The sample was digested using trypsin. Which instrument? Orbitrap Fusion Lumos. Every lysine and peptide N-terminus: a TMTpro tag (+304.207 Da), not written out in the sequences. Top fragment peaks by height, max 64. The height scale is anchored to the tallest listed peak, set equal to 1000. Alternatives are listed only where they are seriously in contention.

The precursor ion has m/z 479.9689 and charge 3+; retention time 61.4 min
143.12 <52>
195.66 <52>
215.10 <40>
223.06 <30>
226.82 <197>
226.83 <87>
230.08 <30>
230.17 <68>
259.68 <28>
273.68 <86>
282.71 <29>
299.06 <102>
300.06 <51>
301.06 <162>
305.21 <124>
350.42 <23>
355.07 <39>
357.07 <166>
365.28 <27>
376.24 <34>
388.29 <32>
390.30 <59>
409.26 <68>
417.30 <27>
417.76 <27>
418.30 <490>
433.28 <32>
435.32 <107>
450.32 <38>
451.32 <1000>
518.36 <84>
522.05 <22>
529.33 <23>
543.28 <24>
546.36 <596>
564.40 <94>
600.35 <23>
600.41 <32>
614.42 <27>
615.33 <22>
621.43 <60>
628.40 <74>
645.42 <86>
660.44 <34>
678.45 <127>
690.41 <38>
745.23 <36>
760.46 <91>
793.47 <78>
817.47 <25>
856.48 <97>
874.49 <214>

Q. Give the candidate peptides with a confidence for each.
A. LQVDGGLK, 99%

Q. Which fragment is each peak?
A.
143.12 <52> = unassigned
195.66 <52> = unassigned
215.10 <40> = int VD
223.06 <30> = unassigned
226.82 <197> = unassigned
226.83 <87> = unassigned
230.08 <30> = int DGG
230.17 <68> = unassigned
259.68 <28> = unassigned
273.68 <86> = unassigned
282.71 <29> = y2++
299.06 <102> = unassigned
300.06 <51> = unassigned
301.06 <162> = unassigned
305.21 <124> = intact tag
350.42 <23> = unassigned
355.07 <39> = unassigned
357.07 <166> = unassigned
365.28 <27> = unassigned
376.24 <34> = unassigned
388.29 <32> = unassigned
390.30 <59> = a1
409.26 <68> = unassigned
417.30 <27> = unassigned
417.76 <27> = unassigned
418.30 <490> = b1
433.28 <32> = unassigned
435.32 <107> = unassigned
450.32 <38> = unassigned
451.32 <1000> = y1
518.36 <84> = a2
522.05 <22> = unassigned
529.33 <23> = b2-NH3
543.28 <24> = unassigned
546.36 <596> = b2
564.40 <94> = y2
600.35 <23> = unassigned
600.41 <32> = unassigned
614.42 <27> = unassigned
615.33 <22> = unassigned
621.43 <60> = y3
628.40 <74> = b3-NH3
645.42 <86> = b3
660.44 <34> = y4-H2O
678.45 <127> = y4
690.41 <38> = unassigned
745.23 <36> = unassigned
760.46 <91> = b4
793.47 <78> = y5
817.47 <25> = b5
856.48 <97> = b6-H2O
874.49 <214> = b6

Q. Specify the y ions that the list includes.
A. y1, y2, y3, y4 and y5.

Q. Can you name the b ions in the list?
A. b1, b2, b3, b4, b5 and b6.